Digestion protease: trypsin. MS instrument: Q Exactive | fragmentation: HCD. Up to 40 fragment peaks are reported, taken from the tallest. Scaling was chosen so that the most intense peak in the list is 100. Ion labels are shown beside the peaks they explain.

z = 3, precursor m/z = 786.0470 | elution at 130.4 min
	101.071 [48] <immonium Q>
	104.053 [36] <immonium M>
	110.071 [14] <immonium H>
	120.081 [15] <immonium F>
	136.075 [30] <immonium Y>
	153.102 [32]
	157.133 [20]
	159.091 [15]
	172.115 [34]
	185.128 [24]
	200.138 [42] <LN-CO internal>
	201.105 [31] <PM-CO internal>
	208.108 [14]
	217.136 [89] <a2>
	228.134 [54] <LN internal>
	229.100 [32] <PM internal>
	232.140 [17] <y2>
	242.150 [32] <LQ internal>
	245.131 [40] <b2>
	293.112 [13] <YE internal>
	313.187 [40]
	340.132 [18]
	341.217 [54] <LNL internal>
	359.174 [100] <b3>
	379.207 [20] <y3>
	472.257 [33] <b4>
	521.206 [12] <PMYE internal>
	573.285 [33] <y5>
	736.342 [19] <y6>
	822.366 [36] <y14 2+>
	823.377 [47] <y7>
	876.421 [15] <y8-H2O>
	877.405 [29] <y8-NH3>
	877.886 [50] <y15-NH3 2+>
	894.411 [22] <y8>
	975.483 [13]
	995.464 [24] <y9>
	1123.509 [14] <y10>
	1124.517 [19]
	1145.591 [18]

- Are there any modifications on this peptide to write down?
  Modifications to report: none.

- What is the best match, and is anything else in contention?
  MLNLLQPMYEQTASYGHFGR (confident)